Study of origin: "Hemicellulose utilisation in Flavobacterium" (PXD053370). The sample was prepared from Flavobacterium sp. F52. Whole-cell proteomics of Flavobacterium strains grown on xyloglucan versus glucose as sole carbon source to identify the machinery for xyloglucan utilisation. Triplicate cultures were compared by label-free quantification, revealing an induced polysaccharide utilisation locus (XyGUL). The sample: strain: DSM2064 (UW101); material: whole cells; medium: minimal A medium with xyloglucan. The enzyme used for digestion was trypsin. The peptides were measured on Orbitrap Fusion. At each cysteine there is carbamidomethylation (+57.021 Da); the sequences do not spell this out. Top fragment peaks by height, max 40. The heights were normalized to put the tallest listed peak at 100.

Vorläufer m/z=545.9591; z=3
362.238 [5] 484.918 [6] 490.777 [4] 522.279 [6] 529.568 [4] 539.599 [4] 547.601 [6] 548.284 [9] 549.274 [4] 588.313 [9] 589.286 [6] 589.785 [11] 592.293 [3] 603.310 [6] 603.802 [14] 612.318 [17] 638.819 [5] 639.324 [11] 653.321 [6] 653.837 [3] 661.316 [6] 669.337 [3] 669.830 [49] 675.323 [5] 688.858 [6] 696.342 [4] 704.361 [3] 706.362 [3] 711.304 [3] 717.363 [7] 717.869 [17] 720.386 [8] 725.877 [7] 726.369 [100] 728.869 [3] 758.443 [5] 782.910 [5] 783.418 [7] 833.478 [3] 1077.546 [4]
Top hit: ALLDQN(deam)FIKDDSKK
Estimated confidence: 95%
Error: +2.4 ppm
Source protein: Elongation factor Ts (tsf, A0A444VU99)
Position in protein: 304-317
Annotated peaks: 362.238 (y(3)); 490.777 (y(8)²⁺); 522.279 (y(13)³⁺); 548.284 (y(9)²⁺); 592.293 (y(5)); 603.310 (y(10)-H2O²⁺); 603.802 (y(10)-NH3²⁺); 612.318 (y(10)²⁺); 661.316 (y(11)-NH3²⁺); 669.830 (y(11)²⁺); 717.363 (y(12)-H2O²⁺); 717.869 (y(12)-NH3²⁺); 720.386 (y(6)); 726.369 (y(12)²⁺); 782.910 (y(13)²⁺); 783.418 (y(13)²⁺ iso1); 833.478 (y(7)); 1077.546 (y(9)-H2O)